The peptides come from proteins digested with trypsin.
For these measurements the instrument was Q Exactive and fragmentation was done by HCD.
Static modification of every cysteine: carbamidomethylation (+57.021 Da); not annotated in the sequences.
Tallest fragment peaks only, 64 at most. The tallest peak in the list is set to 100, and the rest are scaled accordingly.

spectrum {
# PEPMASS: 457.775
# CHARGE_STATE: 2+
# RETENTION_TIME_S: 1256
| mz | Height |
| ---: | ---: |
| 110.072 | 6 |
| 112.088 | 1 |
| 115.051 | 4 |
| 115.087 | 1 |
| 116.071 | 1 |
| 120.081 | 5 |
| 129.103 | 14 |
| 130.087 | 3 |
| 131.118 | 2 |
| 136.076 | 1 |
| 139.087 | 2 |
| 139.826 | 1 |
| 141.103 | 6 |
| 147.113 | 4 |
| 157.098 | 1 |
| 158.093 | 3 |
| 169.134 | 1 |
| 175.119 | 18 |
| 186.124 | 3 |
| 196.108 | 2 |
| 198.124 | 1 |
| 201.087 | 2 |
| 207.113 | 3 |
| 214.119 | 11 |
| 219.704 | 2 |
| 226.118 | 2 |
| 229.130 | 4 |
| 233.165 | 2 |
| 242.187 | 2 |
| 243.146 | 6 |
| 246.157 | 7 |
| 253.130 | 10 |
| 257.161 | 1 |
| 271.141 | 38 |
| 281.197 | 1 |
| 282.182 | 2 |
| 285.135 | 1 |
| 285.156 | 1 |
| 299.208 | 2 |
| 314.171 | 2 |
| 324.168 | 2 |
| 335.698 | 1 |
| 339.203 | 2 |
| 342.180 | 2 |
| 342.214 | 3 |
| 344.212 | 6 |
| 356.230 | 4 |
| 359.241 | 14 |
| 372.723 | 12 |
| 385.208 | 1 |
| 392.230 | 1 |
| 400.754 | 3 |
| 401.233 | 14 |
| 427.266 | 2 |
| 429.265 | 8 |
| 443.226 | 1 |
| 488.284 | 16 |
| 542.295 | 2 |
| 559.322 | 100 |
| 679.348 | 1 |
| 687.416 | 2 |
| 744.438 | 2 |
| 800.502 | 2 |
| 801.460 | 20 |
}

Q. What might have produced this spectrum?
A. QVKAELAR
Confidence: 0.99
Next best: none close

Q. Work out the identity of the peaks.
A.
Imm-R-NH3: 112.088
y1-NH3: 158.093
y1: 175.119
AE internal: 201.087
y2-NH3: 229.130
y2: 246.157
VKA internal: 299.208
AEL internal: 314.171
y6-NH3++: 335.698
b3-NH3: 339.203
y3-NH3: 342.214
y6++: 344.212
b3: 356.230
y3: 359.241
AELA internal: 385.208
b4: 427.266
y4: 488.284
y5-NH3: 542.295
y5: 559.322
y6: 687.416

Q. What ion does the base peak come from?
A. mz=559.322; ion=y5; description=the last 5 residues (AELAR), charge 1+

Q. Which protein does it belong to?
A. N-terminal kinase-like protein (SCYL1, Q96KG9), residues 769 to 776.

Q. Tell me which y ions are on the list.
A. y1, y2, y3, y4, y5 and y6.